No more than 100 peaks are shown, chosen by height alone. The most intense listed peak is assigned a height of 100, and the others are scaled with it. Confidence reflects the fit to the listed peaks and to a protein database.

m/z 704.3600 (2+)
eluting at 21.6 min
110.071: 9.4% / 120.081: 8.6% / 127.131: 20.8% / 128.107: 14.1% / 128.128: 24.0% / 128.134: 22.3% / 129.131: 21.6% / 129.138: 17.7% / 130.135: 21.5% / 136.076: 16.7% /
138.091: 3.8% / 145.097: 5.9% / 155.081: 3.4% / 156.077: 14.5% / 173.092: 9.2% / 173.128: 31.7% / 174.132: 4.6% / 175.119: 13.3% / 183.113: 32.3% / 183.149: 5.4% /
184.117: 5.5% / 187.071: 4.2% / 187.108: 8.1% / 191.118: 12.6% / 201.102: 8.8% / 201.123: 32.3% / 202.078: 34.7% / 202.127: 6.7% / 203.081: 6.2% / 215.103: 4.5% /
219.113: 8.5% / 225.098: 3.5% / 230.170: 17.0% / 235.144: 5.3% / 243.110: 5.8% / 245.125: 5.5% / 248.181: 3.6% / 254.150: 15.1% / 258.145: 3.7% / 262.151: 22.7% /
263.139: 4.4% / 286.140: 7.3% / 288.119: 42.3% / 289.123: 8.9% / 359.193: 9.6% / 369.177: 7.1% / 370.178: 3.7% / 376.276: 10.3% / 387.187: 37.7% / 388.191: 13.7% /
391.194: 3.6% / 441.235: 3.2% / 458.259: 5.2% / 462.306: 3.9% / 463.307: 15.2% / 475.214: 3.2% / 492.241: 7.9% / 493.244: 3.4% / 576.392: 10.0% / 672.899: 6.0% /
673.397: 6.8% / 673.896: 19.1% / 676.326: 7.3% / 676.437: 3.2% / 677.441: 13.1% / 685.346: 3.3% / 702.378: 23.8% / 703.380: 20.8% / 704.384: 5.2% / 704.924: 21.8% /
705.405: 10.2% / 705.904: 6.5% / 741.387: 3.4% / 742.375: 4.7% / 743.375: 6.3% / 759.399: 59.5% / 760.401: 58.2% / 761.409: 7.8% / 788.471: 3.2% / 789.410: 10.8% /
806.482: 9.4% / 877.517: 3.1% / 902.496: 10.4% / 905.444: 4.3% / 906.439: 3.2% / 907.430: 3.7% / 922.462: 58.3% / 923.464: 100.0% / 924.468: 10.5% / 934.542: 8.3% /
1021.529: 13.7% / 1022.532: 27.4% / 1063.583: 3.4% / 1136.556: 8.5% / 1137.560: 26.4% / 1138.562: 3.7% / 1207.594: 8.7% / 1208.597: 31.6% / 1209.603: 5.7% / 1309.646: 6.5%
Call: VTADVYGPITESR
Estimated confidence: 99%
Competing matches: nothing close
Mods: none
Elemental formula: C61H98N16O22
Theoretical neutral mass: 1406.7042 Da
Precursor mass error: +0.9 ppm
Cleavages seen: 10 of 12
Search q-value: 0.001
Protein match: TonB-dependent siderophore receptor (EU348_10515, A0A411DMP3)
Position in protein: 268-280
Order taken from the database: V1-T2, P8-I9
Assignments: 759.40 = y7, 922.46 = y8, 760.40 = y7 isotope, 288.12 = internal TAD, 387.19 = b4, 201.12 = b2, 183.11 = b2-H2O, 173.13 = a2, 128.13 = tag reporter, 702.38 = y6, 262.15 = y2, 128.13 = tag reporter, 129.13 = tag reporter, 130.14 = tag reporter, 127.13 = tag reporter, 703.38 = y6 isotope, 129.14 = tag reporter, 136.08 = imm. Y, 254.15 = b3-H2O, 1021.53 = y9, 388.19 = b4 isotope, 175.12 = y1, 359.19 = a4, 289.12 = internal TAD isotope, 1207.59 = y11, 1136.56 = y10, 492.24 = y4, 761.41 = y7 2nd isotope, 286.14 = internal ADV, 369.18 = b4-H2O, 202.13 = b2 isotope, 184.12 = b2-H2O isotope, 245.13 = y2-NH3, 704.38 = y6 2nd isotope, 742.38 = y7-NH3, 174.13 = a2 isotope, 905.44 = y8-NH3, 370.18 = b4-H2O isotope, 391.19 = y3, 493.24 = y4 isotope, 741.39 = y7-H2O, 685.35 = y6-NH3, 475.21 = y4-NH3, 906.44 = y8-NH3 isotope, 441.24 = internal PITE

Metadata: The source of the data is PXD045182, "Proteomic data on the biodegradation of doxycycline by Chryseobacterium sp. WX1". The sample material stems from Chryseobacterium sp. P567. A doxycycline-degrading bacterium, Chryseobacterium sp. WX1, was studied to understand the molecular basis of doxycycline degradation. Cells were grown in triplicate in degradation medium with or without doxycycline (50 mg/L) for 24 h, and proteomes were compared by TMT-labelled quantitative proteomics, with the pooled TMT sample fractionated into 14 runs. Experimental condition: strain: WX1; material: cells; time: 24 h; medium: doxycycline degradation medium. Digestion was done with trypsin. MS2 spectra: HCD, acquired on Orbitrap Exploris 480.